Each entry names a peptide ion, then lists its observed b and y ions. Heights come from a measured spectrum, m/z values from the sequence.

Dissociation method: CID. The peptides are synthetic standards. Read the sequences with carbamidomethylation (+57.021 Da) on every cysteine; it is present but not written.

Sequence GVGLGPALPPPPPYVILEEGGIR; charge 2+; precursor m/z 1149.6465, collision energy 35
552.31 3 b7
665.40 18 b8
720.40 3 y13(2+)
762.45 2 b9
768.92 3 y14(2+)
817.45 21 y15(2+)
886.50 2 y8
958.04 4 y18(2+)
986.55 3 y19(2+)
1071.60 3 y21(2+)
1439.79 2 y13
1536.84 5 y14
1633.89 100 y15
1746.98 2 y16

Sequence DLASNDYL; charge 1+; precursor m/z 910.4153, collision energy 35
300.16 2 b3
387.19 2 b4
501.23 5 b5
524.24 3 y4
611.27 17 y5
616.26 22 b6
682.30 20 y6
779.32 100 b7
795.39 2 y7

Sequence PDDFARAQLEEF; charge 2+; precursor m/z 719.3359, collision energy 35
213.09 1 b2
295.13 2 y2
328.11 6 b3
424.17 3 y3
446.73 1 y7(2+)
451.21 6 b8(2+)
475.18 2 b4
482.25 1 y8(2+)
507.75 7 b9(2+)
537.26 5 y4
546.22 3 b5
555.78 2 y9(2+)
572.28 28 b10(2+)
636.80 100 b11(2+)
665.31 5 y5
670.81 2 y11(2+)
702.32 18 b6
736.35 2 y6
773.36 9 b7
892.45 6 y7
901.42 27 b8
963.49 6 y8
1014.50 30 b9
1110.56 4 y9
1143.54 29 b10
1225.58 4 y10
1272.59 2 b11

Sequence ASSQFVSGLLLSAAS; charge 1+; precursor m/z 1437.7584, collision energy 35
707.34 1 b7
731.43 1 y8
818.46 4 y9
877.44 10 b9
917.53 3 y10
990.53 22 b10
1064.60 1 y11
1103.61 50 b11
1190.64 23 b12
1192.66 1 y12
1261.68 42 b13
1279.69 2 y13
1332.72 100 b14

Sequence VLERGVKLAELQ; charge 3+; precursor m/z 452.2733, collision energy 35
147.08 12 y1
213.16 6 b2
260.16 5 y2
327.70 2 b6(2+)
342.20 1 b3
351.21 2 y6(2+)
389.20 4 y3
391.75 2 b7(2+)
429.26 4 y8(2+)
483.81 8 b9(2+)
498.30 5 b4
507.31 2 y9(2+)
548.33 25 b10(2+)
555.32 14 b5
571.83 16 y10(2+)
573.32 3 y5
604.87 100 b11(2+)
628.37 4 y11(2+)
654.39 16 b6
701.42 1 y6

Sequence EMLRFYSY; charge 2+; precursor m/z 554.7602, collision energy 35
182.08 88 y1
261.09 9 b2
269.11 92 y2
339.18 2 b5(2+)
368.18 1 y5(2+)
374.17 5 b3
420.71 3 b6(2+)
424.72 21 y6(2+)
432.18 11 y3
464.22 100 b7(2+)
490.24 4 y7(2+)
530.28 12 b4
579.24 11 y4
677.34 7 b5
735.35 14 y5
840.41 33 b6
848.43 13 y6
927.44 90 b7

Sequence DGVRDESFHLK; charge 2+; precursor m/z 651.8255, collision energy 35
173.06 3 b2
397.26 2 y3
428.23 3 b4
453.70 2 b8(2+)
543.25 5 b5
544.32 2 y4
565.80 34 y9(2+)
578.77 18 b10(2+)
594.31 100 y10(2+)
631.36 4 y5
672.29 3 b6
759.33 1 b7
760.40 3 y6
875.43 1 y7
906.40 14 b8
1043.45 10 b9
1130.60 3 y9
1156.54 3 b10

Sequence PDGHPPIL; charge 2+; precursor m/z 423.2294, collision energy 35
132.10 6 y1
213.09 6 b2
245.19 4 y2
301.14 7 b6(2+)
342.24 7 y3
357.68 100 b7(2+)
374.70 1 y7(2+)
407.17 58 b4
439.29 84 y4
504.22 8 b5
601.27 7 b6
633.37 8 y6
714.36 25 b7
748.40 13 y7

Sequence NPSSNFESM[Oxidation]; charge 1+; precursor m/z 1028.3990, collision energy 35
382.13 2 y3
386.17 2 b4
500.21 6 b5
529.20 11 y4
643.24 12 y5
647.28 29 b6
730.27 21 y6
776.32 46 b7
817.30 23 y7
863.35 28 b8
914.36 100 y8

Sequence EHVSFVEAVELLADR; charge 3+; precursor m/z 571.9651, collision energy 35
175.12 4 y1
290.15 23 y2
294.18 1 y5(2+)
358.70 5 y6(2+)
361.18 72 y3
408.23 3 y7(2+)
443.75 2 y8(2+)
450.22 15 b8(2+)
474.27 43 y4
499.75 23 b9(2+)
508.27 2 y9(2+)
564.27 4 b10(2+)
587.35 20 y5
620.81 34 b11(2+)
677.36 100 b12(2+)
699.35 7 b6
712.87 52 b13(2+)
716.39 28 y6
770.39 12 b14(2+)
815.46 4 y7
828.39 4 b7
899.43 11 b8
998.49 4 b9
1127.54 4 b10

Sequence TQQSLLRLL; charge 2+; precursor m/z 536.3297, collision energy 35
230.11 30 b2
245.19 13 y2
358.17 10 b3
401.29 38 y3
414.24 31 b7(2+)
421.78 8 y7(2+)
445.20 6 b4
470.78 75 b8(2+)
485.81 2 y8(2+)
514.37 53 y4
558.29 12 b5
627.46 14 y5
671.37 14 b6
714.49 42 y6
827.47 38 b7
842.55 100 y7
940.56 4 b8

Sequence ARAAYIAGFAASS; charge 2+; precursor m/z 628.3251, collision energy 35
193.08 1 y2
228.15 2 b2
299.18 1 b3
335.16 2 y4
370.22 1 b4
461.25 4 b9(2+)
482.22 4 y5
496.77 15 b10(2+)
532.29 20 b11(2+)
533.28 4 b5
539.25 7 y6
575.80 63 b12(2+)
592.81 4 y12(2+)
610.28 100 y7
646.37 8 b6
717.40 7 b7
723.37 2 y8
774.43 3 b8
921.49 11 b9
992.53 9 b10
1063.57 10 b11

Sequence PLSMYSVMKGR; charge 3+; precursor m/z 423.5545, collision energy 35
175.12 1 y1
211.14 10 b2
232.14 3 y2
246.14 2 y4(2+)
295.68 3 y5(2+)
298.18 2 b3
339.19 3 y6(2+)
360.24 6 y3
486.24 5 y8(2+)
491.28 12 y4
529.76 100 y9(2+)
586.30 44 y10(2+)
590.34 2 y5
592.28 1 b5
677.38 3 y6
679.31 2 b6
840.44 2 y7